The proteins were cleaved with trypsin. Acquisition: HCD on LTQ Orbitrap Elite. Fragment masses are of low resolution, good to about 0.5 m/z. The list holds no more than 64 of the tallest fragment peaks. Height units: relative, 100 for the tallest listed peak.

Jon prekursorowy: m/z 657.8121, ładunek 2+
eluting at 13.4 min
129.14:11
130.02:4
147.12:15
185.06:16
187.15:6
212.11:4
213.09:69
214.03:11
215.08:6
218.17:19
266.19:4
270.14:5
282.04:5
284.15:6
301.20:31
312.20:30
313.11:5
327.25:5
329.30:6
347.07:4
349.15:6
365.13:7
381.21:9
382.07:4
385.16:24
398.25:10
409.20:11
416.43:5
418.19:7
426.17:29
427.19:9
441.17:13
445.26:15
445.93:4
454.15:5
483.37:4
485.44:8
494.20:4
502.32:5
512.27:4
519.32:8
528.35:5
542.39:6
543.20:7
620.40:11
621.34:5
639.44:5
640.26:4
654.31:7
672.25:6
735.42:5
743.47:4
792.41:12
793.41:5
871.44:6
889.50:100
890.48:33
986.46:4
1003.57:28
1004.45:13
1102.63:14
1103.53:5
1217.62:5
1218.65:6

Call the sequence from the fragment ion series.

The 2+ precursor ion, m/z 657.8121, has neutral mass 1313.610 Da.

Series: y; read from: C-terminus; start: water plus a proton (19.018):
y1 147.12: +128.10 = K/Q
y2 218.17: +71.05 = A
y4 418.19: +200.02 = a gap that fits A + E, or C + P, or L/I + S, or T + V (order open)
y5 519.32: +101.13 = T
y6 620.40: +101.08 = T
y7 735.42: +115.02 = D
y8 792.41: +56.99 = G
y9 889.50: +97.09 = P
y10 1003.57: +114.07 = N
y11 1102.63: +99.06 = V
y12 1217.62: +114.99 = D
Beyond the last y ion, up to the whole peptide (MH+): 97.00 = P

b series | from N-terminus | start H+ (1.007):
b2 213.09: +212.08 = a gap that fits D + P, or L/I + V (order open)
b3 312.20: +99.11 = V
b4 426.17: +113.97 = N

What the steps support is PDVNPGDTT{200.02}A(K/Q); they leave the rest open.

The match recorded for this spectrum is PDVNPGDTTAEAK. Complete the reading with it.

Gap 200.02 -> AE (200.080)
Total: 1313.610 Da calculated, 1313.610 Da from the precursor.

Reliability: 99%
Fragment annotation:
* 129.14 = y(1)-H2O
* 147.12 = y(1)
* 185.06 = a(2)
* 213.09 = b(2)
* 218.17 = y(2)
* 284.15 = a(3)
* 312.20 = b(3)
* 329.30 = y(3)-H2O
* 398.25 = a(4)
* 409.20 = b(4)-NH3
* 418.19 = y(4)
* 426.17 = b(4)
* 427.19 = b(4) isotope
* 445.26 = y(9)++
* 519.32 = y(5)
* 620.40 = y(6)
* 621.34 = y(6) isotope
* 735.42 = y(7)
* 792.41 = y(8)
* 793.41 = y(8) isotope
* 871.44 = y(9)-H2O
* 889.50 = y(9)
* 890.48 = y(9) isotope
* 986.46 = y(10)-NH3
* 1003.57 = y(10)
* 1004.45 = y(10) isotope
* 1102.63 = y(11)
* 1103.53 = y(11) isotope
* 1217.62 = y(12)